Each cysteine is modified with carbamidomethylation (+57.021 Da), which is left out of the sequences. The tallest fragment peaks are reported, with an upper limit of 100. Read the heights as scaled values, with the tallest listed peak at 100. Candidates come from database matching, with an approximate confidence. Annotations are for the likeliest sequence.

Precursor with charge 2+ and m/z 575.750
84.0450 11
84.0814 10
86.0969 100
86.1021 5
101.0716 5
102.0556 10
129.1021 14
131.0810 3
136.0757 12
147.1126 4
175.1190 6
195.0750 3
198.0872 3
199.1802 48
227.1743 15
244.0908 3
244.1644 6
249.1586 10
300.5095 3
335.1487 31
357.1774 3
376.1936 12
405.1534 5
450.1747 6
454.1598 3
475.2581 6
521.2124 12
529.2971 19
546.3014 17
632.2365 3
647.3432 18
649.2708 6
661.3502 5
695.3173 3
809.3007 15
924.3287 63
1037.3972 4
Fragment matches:
175.1190  y1+
335.1487  y2+
450.1747  y3+
521.2124  y4+
649.2708  y5+
809.3007  y6+
405.1534  y6++
924.3287  y7+
227.1743  b2+
199.1802  a2+
84.0450  imm. Q-NH3
86.0969  imm. L/I
101.0716  imm. Q
Sequence: ILDCQADCR
Reliability: 99%
Elemental formula: C44H75N15O17S2
Share of listed intensity explained: 64%
Backbone bonds with an ion: 7 of 8
Observed mass: 1149.485 Da
Specificity: one end was not made by the enzyme

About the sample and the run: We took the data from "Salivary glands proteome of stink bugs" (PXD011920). Comparative proteomics of salivary glands from two phytophagous stink bugs, the invasive brown marmorated stink bug and the native southern green stink bug, to characterise salivary proteins potentially involved in plant-insect interactions. Salivary glands were dissected from mature females of each species and analysed by LC-MS/MS. Conditions of this sample: material: salivary glands (mature females); extract: soluble protein, trypsin digest. The peptides come from proteins digested with trypsin. These spectra were measured on Q Exactive Plus.